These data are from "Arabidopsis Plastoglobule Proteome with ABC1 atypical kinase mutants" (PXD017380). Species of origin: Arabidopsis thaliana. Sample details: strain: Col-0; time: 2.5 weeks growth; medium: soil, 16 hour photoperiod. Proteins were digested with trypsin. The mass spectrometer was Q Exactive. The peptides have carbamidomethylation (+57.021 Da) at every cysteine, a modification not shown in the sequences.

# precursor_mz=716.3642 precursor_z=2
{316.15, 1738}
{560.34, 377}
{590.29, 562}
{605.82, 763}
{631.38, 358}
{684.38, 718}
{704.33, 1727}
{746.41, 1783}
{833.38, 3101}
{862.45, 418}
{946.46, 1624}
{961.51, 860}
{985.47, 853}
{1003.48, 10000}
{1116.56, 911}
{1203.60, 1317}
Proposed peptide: LDSIGLENTEANR - confident
Mass error: +9.6 ppm
Matched intensity: 81%
Backbone bonds with an ion: 7 of 12
Peak annotations:
m/z 590.29: y5
m/z 704.33: y6
m/z 833.38: y7
m/z 946.46: y8
m/z 1003.48: y9
m/z 1116.56: y10
m/z 1203.60: y11
m/z 316.15: b3
m/z 985.47: y9-H2O